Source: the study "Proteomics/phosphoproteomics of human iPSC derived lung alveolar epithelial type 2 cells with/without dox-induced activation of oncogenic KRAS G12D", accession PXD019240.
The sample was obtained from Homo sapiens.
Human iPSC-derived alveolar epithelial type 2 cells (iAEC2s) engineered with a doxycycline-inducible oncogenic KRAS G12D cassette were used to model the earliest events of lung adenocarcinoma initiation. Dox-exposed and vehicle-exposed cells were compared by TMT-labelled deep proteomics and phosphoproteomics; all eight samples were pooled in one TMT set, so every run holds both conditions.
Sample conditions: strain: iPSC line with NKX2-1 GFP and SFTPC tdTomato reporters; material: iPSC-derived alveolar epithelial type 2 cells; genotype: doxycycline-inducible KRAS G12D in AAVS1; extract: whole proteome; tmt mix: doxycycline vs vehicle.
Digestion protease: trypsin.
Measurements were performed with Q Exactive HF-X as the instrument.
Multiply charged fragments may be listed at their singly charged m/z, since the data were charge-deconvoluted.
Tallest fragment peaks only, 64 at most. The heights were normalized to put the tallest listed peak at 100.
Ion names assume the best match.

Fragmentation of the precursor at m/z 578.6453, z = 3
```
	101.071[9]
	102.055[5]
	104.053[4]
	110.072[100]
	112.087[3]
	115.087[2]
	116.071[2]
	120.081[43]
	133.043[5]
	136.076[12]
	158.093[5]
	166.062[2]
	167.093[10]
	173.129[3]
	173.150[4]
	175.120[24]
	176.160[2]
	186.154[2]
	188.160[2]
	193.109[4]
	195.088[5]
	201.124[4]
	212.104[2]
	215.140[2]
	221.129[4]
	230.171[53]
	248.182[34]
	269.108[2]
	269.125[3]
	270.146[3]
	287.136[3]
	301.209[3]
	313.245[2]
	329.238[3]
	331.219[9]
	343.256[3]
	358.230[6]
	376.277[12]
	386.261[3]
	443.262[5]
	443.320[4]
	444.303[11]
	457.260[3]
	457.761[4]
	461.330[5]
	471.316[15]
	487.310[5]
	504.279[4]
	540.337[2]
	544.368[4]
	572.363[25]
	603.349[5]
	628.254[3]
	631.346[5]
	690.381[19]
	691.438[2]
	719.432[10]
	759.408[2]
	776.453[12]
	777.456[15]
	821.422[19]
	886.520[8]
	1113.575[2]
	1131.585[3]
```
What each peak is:
mz,ion
101.071,imm Q
102.055,imm E
104.053,imm M
110.072,imm H
112.087,imm R-NH3
120.081,imm F
158.093,y1-NH3
167.093,int. GH-CO
173.129,int. VT-CO
175.120,y1
195.088,int. GH
201.124,int. VT
230.171,cleaved tag
269.108,int. HM
287.136,y2-NH3
331.219,b1
444.303,b2
457.260,b6(2+)
504.279,y4
544.368,a3
572.363,b3
603.349,y5
690.381,y6
691.438,a4
719.432,b4
776.453,b5
821.422,y7
1113.575,b8-H2O
1131.585,b8
Interpretation: (+229.16)-TLQFGHMSVTVER (prob. 99%)
Mods: a TMT 6/10/11-plex tag on the N-terminus
Theoretical neutral mass: 1732.9133 Da
Precursor mass error: +0.4 ppm
Matched intensity: 67%
Source protein: Laminin subunit alpha-5 (LAMA5, O15230)